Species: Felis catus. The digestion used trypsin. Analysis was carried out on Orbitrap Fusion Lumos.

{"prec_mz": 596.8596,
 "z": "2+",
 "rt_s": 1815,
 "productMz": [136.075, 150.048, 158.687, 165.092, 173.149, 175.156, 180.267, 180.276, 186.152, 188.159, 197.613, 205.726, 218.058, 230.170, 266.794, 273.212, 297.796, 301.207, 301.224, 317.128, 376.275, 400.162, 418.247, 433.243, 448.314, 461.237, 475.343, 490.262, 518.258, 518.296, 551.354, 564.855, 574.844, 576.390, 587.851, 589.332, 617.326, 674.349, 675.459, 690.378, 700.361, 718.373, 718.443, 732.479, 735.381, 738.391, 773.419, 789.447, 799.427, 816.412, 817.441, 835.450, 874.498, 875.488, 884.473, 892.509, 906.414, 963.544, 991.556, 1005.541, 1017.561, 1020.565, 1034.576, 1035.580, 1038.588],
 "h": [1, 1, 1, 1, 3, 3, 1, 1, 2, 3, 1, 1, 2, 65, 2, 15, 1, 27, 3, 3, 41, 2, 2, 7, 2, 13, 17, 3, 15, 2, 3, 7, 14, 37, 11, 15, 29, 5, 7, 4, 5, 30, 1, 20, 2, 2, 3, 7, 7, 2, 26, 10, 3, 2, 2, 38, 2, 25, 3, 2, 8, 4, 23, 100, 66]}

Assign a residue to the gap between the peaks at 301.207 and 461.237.
The gap equals 160.030 and corresponds to cysteine (C) with carbamidomethylation, which has a residue mass of 160.031.

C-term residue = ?
Lysine (K)

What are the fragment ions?
376.275  y1 +K[TMT6plex]
475.343  y2 +V
576.390  y3 +T
675.459  y4 +V
732.479  y5 +G
892.509  y6 +C[Carbamidomethyl]
301.207  b1 +[TMT6plex]-A
461.237  b2 +C[Carbamidomethyl]
518.258  b3 +G
617.326  b4 +V
718.373  b5 +T
817.441  b6 +V
874.498  y6-H2O
875.488  y6-NH3
700.361  b5-H2O
799.427  b6-H2O
273.212  a1
433.243  a2
490.262  a3
589.332  a4
690.378  a5
789.447  a6
587.851  prec-H2O²⁺
218.058  int C[Carbamidomethyl]G
317.128  int C[Carbamidomethyl]GV
230.170  whole tag

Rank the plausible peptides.
[TMT6plex]-AC[Carbamidomethyl]GVTVK[TMT6plex]
Confidence in the match: 0.99